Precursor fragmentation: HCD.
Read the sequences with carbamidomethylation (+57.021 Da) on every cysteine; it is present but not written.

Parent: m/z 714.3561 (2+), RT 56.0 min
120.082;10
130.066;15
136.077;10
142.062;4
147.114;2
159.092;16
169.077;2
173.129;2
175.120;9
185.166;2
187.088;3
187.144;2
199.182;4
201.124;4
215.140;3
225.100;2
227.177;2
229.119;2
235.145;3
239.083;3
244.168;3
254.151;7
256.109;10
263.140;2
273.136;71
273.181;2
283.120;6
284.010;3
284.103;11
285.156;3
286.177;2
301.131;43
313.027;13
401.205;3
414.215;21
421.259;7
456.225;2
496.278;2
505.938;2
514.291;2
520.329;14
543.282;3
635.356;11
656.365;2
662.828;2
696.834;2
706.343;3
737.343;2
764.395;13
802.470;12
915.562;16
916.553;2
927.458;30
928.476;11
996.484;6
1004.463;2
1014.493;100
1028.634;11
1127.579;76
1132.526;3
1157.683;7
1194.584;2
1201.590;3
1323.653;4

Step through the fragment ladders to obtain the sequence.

Given a precursor m/z of 714.3561 and a charge of 2+, the neutral mass equals 1426.698 Da.

The y ladder begins at 19.018 (water plus a proton) and is read from the C-terminus:
y1 175.120: +156.102 = R
y3 421.259: +246.139 = a gap that fits F + V (order open)
y4 520.329: +99.070 = V
y5 635.356: +115.027 = D
y6 764.395: +129.039 = E
y7 927.458: +163.063 = Y
y8 1014.493: +87.035 = S
y9 1127.579: +113.086 = L/I
The last y ion falls 300.13 short of MH+, which corresponds to a gap that fits H + Y, or N + W (order open)

Stepping through the b ions from the N-terminus, beginning from a proton (1.007):
b2 301.131: +300.124 = a gap that fits H + Y, or N + W (order open)
b3 414.215: +113.084 = L/I

These singly charged ions give only part of the sequence: <300.124>LSYEDV<246.139>R. L is written for L/I.

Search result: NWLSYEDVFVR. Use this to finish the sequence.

NW accounts for the 300.124 gap (calc. 300.122).
FV accounts for the 246.139 gap (calc. 246.137).
Its calculated mass is 1426.688 Da, and the precursor gives 1426.698.

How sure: 0.99
Assignments: 120.082 immonium F, 136.077 immonium Y, 159.092 immonium W, 173.129 int(LS-CO), 175.120 y1+, 201.124 int(LS), 273.136 a2+, 283.120 b2-H2O+, 284.103 b2-NH3+, 301.131 b2+, 414.215 b3+, 421.259 y3+, 520.329 y4+, 635.356 y5+, 764.395 y6+, 927.458 y7+, 996.484 y8-H2O+, 1014.493 y8+, 1127.579 y9+